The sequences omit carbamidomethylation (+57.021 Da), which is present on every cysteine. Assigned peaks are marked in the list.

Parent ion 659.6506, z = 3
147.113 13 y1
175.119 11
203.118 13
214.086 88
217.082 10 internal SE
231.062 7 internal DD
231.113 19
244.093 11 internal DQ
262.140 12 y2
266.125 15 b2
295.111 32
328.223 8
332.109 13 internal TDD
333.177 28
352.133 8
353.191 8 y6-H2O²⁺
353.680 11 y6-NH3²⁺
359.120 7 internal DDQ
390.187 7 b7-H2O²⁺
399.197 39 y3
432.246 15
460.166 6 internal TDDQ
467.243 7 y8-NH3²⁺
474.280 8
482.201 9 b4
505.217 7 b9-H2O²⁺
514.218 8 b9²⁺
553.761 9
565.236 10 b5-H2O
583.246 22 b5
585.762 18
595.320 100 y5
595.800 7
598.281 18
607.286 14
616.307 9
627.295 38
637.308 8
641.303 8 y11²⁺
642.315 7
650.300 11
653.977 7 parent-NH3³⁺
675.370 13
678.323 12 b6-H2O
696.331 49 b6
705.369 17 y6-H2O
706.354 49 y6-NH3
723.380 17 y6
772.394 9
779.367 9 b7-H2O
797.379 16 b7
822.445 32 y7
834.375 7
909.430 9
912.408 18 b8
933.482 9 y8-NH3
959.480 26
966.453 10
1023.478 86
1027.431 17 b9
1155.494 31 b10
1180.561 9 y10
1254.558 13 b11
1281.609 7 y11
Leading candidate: HQSETLTDDQVQPVHDK, probability 0.99
Mods: none
Calculated monoisotopic mass: 1975.9235 Da
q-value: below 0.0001
Residues the ladder does not order: H1-Q2, S3-E4, P13-V14
Probable second peptide in the scan: FM[+15.9949]GGSM[+15.9949]GSVVGEK, charge 2, m/z 659.30; its peaks: b2 295.111, y3 333.177, b3 352.133, y4 432.246, y7 675.370, y9 909.430, y10 966.453, y11 1023.478

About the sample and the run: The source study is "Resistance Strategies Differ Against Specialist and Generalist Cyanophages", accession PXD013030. Sample conditions: organism: Synechococcus; treatment: cyanophage infection. Digested with trypsin. Peptides were fragmented with HCD and the spectra were recorded on Q Exactive.